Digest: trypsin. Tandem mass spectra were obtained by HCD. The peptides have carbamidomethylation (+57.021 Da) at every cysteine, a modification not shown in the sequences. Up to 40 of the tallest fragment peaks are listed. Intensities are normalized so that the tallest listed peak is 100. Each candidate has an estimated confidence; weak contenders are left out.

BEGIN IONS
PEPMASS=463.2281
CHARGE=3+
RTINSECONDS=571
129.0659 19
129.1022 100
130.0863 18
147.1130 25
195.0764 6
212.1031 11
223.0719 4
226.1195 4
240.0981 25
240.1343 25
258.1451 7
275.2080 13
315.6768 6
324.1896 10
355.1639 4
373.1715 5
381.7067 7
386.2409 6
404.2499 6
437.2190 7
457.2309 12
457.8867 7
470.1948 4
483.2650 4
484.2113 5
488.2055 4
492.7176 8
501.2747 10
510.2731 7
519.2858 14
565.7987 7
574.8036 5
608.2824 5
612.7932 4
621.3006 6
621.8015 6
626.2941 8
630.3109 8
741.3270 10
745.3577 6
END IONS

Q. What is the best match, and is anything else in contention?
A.
#1 (pyro)-QQEKEDKDEKK, 99%

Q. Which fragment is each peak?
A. {"y1-18": 129.1022, "y1-17": 130.0863, "y1": 147.1130, "a2": 212.1031, "b2-17": 223.0719, "b2": 240.0981, "internal-EK-18": 240.1343, "internal-EK": 258.1451, "y2": 275.2080, "y5-17(2+)": 315.6768, "y5(2+)": 324.1896, "internal-KED-18": 355.1639, "internal-KED": 373.1715, "y6(2+)": 381.7067, "y3-18": 386.2409, "y3": 404.2499, "y7-18(2+)": 437.2190, "b8(2+)": 492.7176, "y8(2+)": 510.2731, "y10-17(2+)": 630.3109}

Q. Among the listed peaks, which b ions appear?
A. b2 and b8.

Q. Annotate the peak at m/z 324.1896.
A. The signal at m/z 324.1896 corresponds to y5(2+), namely the last 5 residues (KDEKK), charge 2+.

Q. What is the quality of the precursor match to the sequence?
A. Calc. m/z 463.2282, error -0.2 ppm.

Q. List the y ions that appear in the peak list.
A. y1, y2, y3, y5, y6 and y8.